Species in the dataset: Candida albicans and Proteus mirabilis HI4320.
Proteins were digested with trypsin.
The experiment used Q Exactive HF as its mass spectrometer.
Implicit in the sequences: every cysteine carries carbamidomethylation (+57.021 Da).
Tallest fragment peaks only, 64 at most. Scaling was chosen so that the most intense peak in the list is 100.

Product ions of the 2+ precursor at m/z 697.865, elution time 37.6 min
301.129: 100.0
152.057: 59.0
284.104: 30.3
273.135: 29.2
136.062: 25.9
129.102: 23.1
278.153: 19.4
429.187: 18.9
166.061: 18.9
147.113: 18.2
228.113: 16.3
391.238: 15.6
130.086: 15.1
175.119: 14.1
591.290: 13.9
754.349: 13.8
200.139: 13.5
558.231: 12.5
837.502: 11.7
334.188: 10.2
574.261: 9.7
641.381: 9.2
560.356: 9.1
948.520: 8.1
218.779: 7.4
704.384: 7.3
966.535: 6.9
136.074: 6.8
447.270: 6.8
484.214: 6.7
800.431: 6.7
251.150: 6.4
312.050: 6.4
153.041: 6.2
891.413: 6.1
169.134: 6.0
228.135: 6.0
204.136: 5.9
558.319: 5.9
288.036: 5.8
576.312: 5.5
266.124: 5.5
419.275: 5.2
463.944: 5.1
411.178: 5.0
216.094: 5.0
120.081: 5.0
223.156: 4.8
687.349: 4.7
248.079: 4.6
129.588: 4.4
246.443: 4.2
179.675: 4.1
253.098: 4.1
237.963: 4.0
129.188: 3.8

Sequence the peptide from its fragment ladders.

Neutral mass 1393.715 Da (precursor m/z 697.865, 2+).

y ions, from the C-terminus, starting at water plus a proton (19.018):
y1 147.113: +128.095 = K
y2 278.153: +131.040 = M
y3 391.238: +113.085 = L/I
y5 641.381: +250.143 = a gap that fits H + L/I (order open)
y7 837.502: +196.121 = a gap that fits P + V (order open)
y8 966.535: +129.033 = E
Final y -> MH+: 428.19 = residues not identified by this step

For the b series, read from the N-terminus and start from a proton (1.007):
b2 301.129: +300.122 = a gap that fits H + Y, or N + W (order open)
b3 429.187: +128.058 = Q
b4 558.231: +129.044 = E
b6 754.349: +196.118 = a gap that fits P + V (order open)
b7 891.413: +137.064 = H

b 891.413 plus y 391.238 differs from the neutral mass plus two protons by 113.08 = L/I

Combined: [gap 300.122]QE[gap 196.118]HLLMK. These steps give only the mass of each gap. Any L could be I.

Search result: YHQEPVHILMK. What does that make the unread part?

300.122: YH, 300.122 by calculation
196.118: PV, 196.121 by calculation
Whole peptide: calculated 1393.718 Da, measured 1393.715.

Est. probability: 99%
Interpreted peaks:
301.13,b2
273.14,a2
129.10,y1-H2O
278.15,y2
429.19,b3
147.11,y1
391.24,y3
130.09,y1-NH3
754.35,b6
558.23,b4
837.50,y7
334.19,int(PVH)
641.38,y5
560.36,int(PVHIL)
966.54,y8
136.07,imm(Y)
447.27,int(PVHI)
251.15,int(HI)
891.41,b7
266.12,int(HQ)
411.18,b3-H2O
223.16,int(HI-CO)